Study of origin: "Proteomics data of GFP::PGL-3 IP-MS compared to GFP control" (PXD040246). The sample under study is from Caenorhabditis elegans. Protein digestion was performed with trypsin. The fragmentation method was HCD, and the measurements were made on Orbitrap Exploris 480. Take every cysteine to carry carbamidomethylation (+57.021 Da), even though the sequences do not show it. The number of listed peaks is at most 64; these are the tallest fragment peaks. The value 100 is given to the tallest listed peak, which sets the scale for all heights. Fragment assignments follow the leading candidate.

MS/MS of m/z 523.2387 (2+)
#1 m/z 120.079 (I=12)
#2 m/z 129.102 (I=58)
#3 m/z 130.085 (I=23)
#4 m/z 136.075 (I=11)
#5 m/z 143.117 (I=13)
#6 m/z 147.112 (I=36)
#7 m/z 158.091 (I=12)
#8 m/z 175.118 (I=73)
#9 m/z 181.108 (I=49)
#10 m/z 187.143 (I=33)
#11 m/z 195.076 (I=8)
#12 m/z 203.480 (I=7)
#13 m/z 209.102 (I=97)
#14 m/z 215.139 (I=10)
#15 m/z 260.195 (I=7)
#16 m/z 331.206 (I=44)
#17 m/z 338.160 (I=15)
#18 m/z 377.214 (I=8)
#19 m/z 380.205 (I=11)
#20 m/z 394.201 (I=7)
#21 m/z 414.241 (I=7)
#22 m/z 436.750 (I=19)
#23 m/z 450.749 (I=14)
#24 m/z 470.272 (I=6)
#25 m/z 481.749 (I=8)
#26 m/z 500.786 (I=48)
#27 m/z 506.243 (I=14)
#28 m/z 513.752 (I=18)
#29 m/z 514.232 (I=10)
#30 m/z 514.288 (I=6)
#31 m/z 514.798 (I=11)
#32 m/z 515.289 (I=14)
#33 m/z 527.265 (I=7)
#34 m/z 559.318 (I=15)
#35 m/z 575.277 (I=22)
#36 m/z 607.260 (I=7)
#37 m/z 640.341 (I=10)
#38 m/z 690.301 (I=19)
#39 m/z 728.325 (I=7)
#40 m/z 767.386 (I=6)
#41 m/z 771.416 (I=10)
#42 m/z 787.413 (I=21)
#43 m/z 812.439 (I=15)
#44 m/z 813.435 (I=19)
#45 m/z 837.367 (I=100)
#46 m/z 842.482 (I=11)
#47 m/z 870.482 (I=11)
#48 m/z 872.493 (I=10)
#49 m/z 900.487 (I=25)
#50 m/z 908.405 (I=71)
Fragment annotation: 175.118 y1 +R, 331.206 y3 +GV, 575.277 y5 +ED, 690.301 y6 +D, 837.367 y7 +F, 908.405 y8 +A, 209.102 b2 +HA, 158.091 y1-NH3, 338.160 b3-H2O, 181.108 a2, 514.232 parent-H2O++, 120.079 Imm-F
Sequence: HAFDEDGVR
Conf.: high
Mods: none
Chemical formula: C44H64N14O16
Error: +0.4 ppm
Explained intensity: 48%
Bond coverage: 6 of 8
Protein's organism: Caenorhabditis elegans
Neutral mass: 1044.463 Da
Residues the ladder does not order: E5-D6, G7-V8